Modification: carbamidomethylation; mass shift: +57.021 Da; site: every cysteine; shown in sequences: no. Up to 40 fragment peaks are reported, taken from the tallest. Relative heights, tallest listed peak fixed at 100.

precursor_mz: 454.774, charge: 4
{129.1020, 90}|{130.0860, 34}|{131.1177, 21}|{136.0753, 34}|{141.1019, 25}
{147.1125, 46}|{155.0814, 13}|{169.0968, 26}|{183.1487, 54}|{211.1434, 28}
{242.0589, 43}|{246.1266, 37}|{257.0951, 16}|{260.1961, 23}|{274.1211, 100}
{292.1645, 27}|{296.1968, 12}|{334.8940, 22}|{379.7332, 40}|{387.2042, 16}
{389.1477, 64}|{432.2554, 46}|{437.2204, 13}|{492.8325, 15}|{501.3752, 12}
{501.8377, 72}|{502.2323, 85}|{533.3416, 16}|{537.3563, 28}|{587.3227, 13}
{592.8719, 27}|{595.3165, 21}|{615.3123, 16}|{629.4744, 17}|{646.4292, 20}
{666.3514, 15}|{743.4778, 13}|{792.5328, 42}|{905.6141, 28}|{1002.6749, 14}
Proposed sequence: ICLDLQAPLYKKIIK (prob. 0.99)
PTMs: only the fixed ones
Formula: C85H146N20O21S
Matched intensity: 79%
Bonds covered: 12 of 14
Protein: Platelet factor 4 (PF4, P02776)
Protein positions: 82-96
Neutral mass: 1815.067 Da
Fragment annotation:
- 129.1020: y1-H2O
- 130.0860: y1-NH3
- 136.0753: Y immonium
- 141.1019: AP-CO internal
- 147.1125: y1
- 169.0968: AP internal
- 183.1487: PL-CO internal
- 211.1434: PL internal
- 246.1266: a2
- 260.1961: y2
- 274.1211: b2
- 292.1645: YK internal
- 334.8940: y8^3
- 387.2042: b3
- 389.1477: CLD internal
- 501.3752: y4
- 501.8377: y8^2
- 502.2323: b4
- 533.3416: LYKK internal
- 537.3563: y9^2
- 587.3227: a5
- 592.8719: y10-NH3^2
- 615.3123: b5
- 629.4744: y5
- 743.4778: PLYKKI internal
- 792.5328: y6
- 905.6141: y7
- 1002.6749: y8

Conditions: The sample comes from Homo sapiens. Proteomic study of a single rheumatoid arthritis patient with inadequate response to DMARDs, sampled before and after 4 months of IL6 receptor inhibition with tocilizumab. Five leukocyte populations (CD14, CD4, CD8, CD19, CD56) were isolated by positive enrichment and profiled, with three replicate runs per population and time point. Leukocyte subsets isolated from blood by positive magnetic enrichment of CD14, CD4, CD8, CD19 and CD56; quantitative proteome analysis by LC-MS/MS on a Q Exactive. Sample details: clinical group: rheumatoid arthritis; material: CD14+ monocytes; method: LC-MS/MS Q Exactive. Enzymatic digestion was performed using trypsin. The spectra were recorded with HCD fragmentation.